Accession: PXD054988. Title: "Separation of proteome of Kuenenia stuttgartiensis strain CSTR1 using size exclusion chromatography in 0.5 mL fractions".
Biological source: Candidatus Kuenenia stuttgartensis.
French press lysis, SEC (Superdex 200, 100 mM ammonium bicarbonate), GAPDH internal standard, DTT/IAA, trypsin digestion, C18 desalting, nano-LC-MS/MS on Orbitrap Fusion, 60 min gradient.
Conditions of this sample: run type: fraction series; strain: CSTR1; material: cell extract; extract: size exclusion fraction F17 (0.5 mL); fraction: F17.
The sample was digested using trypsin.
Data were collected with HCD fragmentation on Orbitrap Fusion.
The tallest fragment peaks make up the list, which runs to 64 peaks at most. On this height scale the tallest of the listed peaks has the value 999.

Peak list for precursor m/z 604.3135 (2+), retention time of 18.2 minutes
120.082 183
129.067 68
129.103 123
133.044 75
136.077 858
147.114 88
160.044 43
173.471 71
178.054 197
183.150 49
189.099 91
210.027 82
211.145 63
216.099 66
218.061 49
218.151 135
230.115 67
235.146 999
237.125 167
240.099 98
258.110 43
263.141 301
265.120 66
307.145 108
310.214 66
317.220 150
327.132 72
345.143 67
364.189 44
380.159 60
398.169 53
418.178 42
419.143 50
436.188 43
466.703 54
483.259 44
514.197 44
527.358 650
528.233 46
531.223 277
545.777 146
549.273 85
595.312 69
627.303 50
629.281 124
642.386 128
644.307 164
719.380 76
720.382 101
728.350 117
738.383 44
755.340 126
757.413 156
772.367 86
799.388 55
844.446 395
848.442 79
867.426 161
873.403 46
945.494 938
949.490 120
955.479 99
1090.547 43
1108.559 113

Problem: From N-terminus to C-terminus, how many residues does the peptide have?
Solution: It has 11 residues.

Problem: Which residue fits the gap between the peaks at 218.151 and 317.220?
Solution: Observed 99.069, residue mass 99.068, matched to valine (V).

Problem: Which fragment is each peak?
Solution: y1 = 147.114; y2 = 218.151; y3 = 317.220; y5 = 527.358; y6 = 642.386; y7 = 757.413; y8 = 844.446; y9 = 945.494; y10 = 1108.559; b2 = 263.141; b3 = 364.189; y1-H2O = 129.103; y10-H2O = 1090.547; y10-H2O^2 = 545.777; b8-H2O = 873.403; a2 = 235.146; prec-H2O^2 = 595.312; internal PI-CO = 183.150; internal PI = 211.145; internal YT-CO = 237.125; internal YT = 265.120; internal PIV = 310.214; internal TSDD = 419.143; immonium Y = 136.077

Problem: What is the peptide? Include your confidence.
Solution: {"VYTSDDPIVAK": "99%"}

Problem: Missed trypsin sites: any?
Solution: There are none.

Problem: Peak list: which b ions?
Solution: b2 and b3.

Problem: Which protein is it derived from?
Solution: Thiazole synthase (thiG, A0A6G7GXW0, Kuenenia stuttgartiensis), residues 149 to 159.

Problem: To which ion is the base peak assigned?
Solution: m/z 235.146 represents a2, namely the first 2 residues (VY), charge 1+, minus CO.